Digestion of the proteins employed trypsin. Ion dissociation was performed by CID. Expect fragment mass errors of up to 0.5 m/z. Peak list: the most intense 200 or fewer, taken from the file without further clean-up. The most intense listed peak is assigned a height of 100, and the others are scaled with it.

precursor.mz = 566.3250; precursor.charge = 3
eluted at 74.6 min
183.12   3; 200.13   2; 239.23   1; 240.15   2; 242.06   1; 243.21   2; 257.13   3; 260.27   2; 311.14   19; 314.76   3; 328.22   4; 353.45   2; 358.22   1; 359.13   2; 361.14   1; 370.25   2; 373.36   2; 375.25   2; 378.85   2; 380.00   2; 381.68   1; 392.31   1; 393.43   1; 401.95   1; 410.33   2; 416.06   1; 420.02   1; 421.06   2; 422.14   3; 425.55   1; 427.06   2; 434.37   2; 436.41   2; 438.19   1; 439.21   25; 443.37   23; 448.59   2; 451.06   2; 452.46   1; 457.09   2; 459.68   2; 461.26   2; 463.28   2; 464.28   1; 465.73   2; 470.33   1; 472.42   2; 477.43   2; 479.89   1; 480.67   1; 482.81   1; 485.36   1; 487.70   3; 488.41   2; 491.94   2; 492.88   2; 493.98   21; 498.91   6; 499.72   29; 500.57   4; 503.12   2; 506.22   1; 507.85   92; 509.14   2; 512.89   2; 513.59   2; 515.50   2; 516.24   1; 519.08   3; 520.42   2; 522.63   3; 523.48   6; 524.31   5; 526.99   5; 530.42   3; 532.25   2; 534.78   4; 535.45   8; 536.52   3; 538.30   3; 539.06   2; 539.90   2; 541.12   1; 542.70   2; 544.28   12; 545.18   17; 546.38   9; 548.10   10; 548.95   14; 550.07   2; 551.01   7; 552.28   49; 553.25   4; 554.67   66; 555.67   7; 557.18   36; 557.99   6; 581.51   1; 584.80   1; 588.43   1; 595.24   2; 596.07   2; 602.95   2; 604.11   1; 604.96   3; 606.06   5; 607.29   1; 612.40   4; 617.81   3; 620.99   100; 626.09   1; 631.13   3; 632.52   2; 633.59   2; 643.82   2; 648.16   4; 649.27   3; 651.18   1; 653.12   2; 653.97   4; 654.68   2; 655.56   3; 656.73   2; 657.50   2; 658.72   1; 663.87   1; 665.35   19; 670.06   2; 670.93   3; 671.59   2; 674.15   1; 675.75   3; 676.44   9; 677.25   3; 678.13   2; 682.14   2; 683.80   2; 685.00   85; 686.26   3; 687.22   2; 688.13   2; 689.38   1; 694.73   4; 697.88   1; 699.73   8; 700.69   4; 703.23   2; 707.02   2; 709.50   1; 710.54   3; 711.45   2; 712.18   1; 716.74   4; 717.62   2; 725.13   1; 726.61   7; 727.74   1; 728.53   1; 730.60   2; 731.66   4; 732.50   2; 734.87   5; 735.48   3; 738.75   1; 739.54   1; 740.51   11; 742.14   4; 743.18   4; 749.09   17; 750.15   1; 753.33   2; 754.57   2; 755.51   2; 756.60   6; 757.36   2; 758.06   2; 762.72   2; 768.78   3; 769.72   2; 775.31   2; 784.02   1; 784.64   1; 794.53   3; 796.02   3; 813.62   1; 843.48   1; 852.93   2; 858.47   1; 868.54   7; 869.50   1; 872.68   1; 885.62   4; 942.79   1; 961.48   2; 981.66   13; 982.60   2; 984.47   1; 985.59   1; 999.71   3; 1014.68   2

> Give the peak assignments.
b3-H2O (311.14), y3 (373.36), b4-H2O (439.21), y7++ (443.37), y4 (472.42), y12-H2O+++ or y12-NH3+++ (493.98), y12+++ or y8-NH3++ (499.72), y8++ (507.85), b5-H2O (552.28), y10++ (620.99), b6-H2O (665.35), y11++ (685.00), y12++ (749.09), y6 (756.60), y7 (885.62)

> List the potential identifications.
1. EAQQLIEEQRVLLK (firm)

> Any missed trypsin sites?
1, after R10.

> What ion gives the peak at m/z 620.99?
The signal at m/z 620.99 corresponds to y10++, namely the last 10 residues (LIEEQRVLLK), charge 2+.